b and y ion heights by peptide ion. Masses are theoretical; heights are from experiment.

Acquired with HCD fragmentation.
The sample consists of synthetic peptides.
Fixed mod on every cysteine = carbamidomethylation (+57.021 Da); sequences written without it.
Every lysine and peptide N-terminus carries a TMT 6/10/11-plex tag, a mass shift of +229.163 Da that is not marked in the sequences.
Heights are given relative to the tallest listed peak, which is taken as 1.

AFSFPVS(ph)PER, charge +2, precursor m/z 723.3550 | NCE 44
175.119|1.000 y1
535.308|0.840 b3
301.207|0.680 b1
682.376|0.470 b4
448.276|0.370 b2
401.214|0.360 y3
304.162|0.040 y2
779.429|0.040 b5
878.497|0.040 b6

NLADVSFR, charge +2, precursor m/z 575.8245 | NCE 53
175.119|1.000 y1
344.213|0.730 b1
643.361|0.610 b4
457.297|0.330 b2
508.288|0.260 y4
528.334|0.160 b3
322.187|0.110 y2
409.219|0.070 y3
623.315|0.020 y5
694.352|0.020 y6
742.430|0.010 b5

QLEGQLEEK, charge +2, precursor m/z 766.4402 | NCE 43
358.229|1.000 b1
376.276|0.330 y1
471.313|0.210 b2
600.355|0.170 b3
785.435|0.170 b5
505.318|0.160 y2
634.361|0.100 y3
657.377|0.100 b4
747.445|0.070 y4
932.525|0.070 y6
898.520|0.050 b6
1027.562|0.040 b7
1061.568|0.030 y7
1174.652|0.030 y8
875.504|0.010 y5
1156.605|0.010 b8

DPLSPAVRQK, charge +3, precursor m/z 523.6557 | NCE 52
345.197|1.000 b1
442.250|0.250 b2
376.276|0.230 y1
504.334|0.150 y2
642.366|0.150 b4
555.334|0.140 b3
612.885|0.060 y9(2+)
810.456|0.040 b6
927.594|0.040 y6
464.301|0.030 y6(2+)
507.816|0.030 y7(2+)
1014.626|0.030 y7
564.359|0.020 y8(2+)

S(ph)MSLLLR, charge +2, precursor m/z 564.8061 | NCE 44
175.119|1.000 y1
601.403|0.120 y5
288.203|0.110 y2
397.169|0.100 b1
401.287|0.100 y3
732.444|0.100 y6
514.371|0.070 y4
728.325|0.040 b4
841.409|0.040 b5
615.241|0.030 b3

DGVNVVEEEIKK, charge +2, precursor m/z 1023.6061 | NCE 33
851.511|1.000 y11(2+)
615.330|0.770 b4
714.398|0.740 b5
376.276|0.560 y1
1233.745|0.550 y6
813.467|0.540 b6
1332.814|0.540 y7
501.287|0.510 b3
345.197|0.490 b1
1104.703|0.380 y5
733.534|0.370 y2
1545.925|0.340 y9
975.660|0.310 y4
835.972|0.300 b11(2+)
1200.595|0.220 b9
942.509|0.190 b7
846.618|0.150 y3
402.219|0.120 b2
1071.552|0.110 b8

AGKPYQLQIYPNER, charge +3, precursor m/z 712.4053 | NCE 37
672.906|1.000 b8(2+)
552.334|0.810 b6(2+)
175.119|0.590 y1
515.257|0.490 y4
608.876|0.440 b7(2+)
678.321|0.410 y5
358.247|0.340 b3(2+)
488.305|0.340 b5(2+)
1420.722|0.340 y11
729.448|0.330 b9(2+)
919.463|0.310 y7
791.405|0.290 y6
1032.547|0.280 y8
715.487|0.180 b3
301.207|0.170 b1
810.979|0.100 b10(2+)
918.004|0.100 y13(2+)
1160.606|0.100 y9
304.162|0.060 y2
1323.669|0.060 y10
1103.661|0.050 b6
1216.745|0.040 b7
1344.804|0.040 b8
406.773|0.030 b4(2+)
418.204|0.030 y3
889.494|0.030 y12(2+)
258.132|0.020 y4(2+)
916.527|0.020 b12(2+)

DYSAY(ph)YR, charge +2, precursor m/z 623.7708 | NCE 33
345.197|1.000 b1
175.119|0.960 y1
666.330|0.540 b4
902.344|0.410 y6
909.359|0.390 b5
508.260|0.270 b2
595.292|0.220 b3
1072.423|0.200 b6
739.281|0.190 y5
338.182|0.120 y2
652.249|0.100 y4
581.212|0.070 y3

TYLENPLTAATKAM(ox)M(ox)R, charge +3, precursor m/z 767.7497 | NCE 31
850.451|1.000 b5
736.408|0.600 b4
175.119|0.400 y1
331.218|0.200 b1
726.399|0.200 y11(2+)
881.511|0.200 b12(2+)

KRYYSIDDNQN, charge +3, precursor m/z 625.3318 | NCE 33
750.417|1.000 b8(2+)
807.438|0.960 b9(2+)
692.903|0.560 b7(2+)
133.061|0.510 y1
871.467|0.260 b10(2+)
635.390|0.160 b6(2+)
578.848|0.140 b5(2+)
261.119|0.080 y2
535.332|0.070 b4(2+)
372.268|0.030 b2(2+)
453.800|0.030 b3(2+)
375.162|0.010 y3

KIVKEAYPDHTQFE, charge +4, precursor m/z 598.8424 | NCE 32
578.025|1.000 b9(3+)
623.712|0.200 b10(3+)
507.332|0.190 b7(3+)
295.129|0.130 y2
866.534|0.120 b9(2+)
657.394|0.080 b11(3+)
148.060|0.070 y1
452.978|0.070 b6(3+)
760.494|0.070 b7(2+)
429.299|0.060 b5(3+)
678.963|0.040 b6(2+)
294.218|0.030 b1(2+)
350.760|0.020 b2(2+)
386.284|0.020 b4(3+)
400.294|0.020 b3(2+)
423.187|0.020 y3
700.080|0.020 b12(3+)
539.683|0.010 b8(3+)